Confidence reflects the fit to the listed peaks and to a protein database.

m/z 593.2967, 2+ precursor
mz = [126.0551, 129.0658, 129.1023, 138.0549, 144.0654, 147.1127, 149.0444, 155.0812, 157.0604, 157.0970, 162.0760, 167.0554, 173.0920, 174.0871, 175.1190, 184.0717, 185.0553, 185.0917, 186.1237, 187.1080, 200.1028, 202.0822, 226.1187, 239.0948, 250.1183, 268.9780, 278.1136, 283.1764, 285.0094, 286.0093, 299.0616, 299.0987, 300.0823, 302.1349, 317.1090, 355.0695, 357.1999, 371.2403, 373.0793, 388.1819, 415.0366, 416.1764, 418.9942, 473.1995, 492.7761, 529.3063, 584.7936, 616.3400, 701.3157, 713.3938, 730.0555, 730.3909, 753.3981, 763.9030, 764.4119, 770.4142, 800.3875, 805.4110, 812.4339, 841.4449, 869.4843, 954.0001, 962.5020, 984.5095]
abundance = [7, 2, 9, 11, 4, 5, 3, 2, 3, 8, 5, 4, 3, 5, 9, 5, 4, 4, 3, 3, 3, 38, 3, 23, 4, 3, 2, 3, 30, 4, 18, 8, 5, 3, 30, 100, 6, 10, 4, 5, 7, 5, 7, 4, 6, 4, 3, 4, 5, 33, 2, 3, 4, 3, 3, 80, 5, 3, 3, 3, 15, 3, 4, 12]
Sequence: NSDVGPSGTPVR
Probability correct: 99%
Modified residues: none; Molecular formula: C48H80N16O19; Calculated mass: 1184.5786 Da; Precursor error: +0.2 ppm; Backbone bonds with an ion: 8 of 11; Measured neutral mass: 1184.579 Da; Specificity: one end was not made by the enzyme
Ion assignments: y8 770.41; b2 202.08; y7 713.39; b3 317.11; y9 869.48; y10 984.51; y3 371.24; y1 175.12; int VG-CO 129.10; int VG 157.10; b3-H2O 299.10; y7++ 357.20; b3-NH3 300.08; a4 388.18; b4 416.18; a2 174.09; b2-H2O 184.07; y5 529.31; b5 473.20; b2-NH3 185.06; y6 616.34; int PS 185.09; int SDV 302.13; int GP 155.08

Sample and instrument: Experimental condition: organism: human gut microbiota; material: fecal microbes (stool). Digestion of the proteins employed trypsin. Instrument: Orbitrap Fusion, HCD.